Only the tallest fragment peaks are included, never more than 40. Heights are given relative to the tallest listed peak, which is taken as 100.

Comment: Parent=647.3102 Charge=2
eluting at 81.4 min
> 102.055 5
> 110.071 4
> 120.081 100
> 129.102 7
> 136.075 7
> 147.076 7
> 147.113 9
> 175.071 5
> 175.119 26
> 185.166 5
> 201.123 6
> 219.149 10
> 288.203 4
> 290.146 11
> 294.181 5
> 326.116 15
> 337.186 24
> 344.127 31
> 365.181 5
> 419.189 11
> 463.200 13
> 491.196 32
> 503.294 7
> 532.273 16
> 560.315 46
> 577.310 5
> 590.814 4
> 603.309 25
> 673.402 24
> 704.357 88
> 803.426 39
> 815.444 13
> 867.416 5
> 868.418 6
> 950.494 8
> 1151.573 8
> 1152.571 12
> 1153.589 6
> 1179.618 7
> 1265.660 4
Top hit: C[+39.9949]SLFVTAIEDR 70%
Fragment assignments:
mz,ion
102.055,Imm-E
120.081,Imm-F
175.119,y1
201.123,internal SL
290.146,y2
326.116,b3-H2O
344.127,b3
419.189,y3
463.200,a4
491.196,b4
532.273,y4
603.309,y5
704.357,y6
803.426,y7
950.494,y8

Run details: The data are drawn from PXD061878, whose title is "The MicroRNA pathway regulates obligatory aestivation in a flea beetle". The origin of the sample is Psylliodes chrysocephalus. Protein cleavage by trypsin. The spectra come from Q Exactive, and fragmentation was by HCD.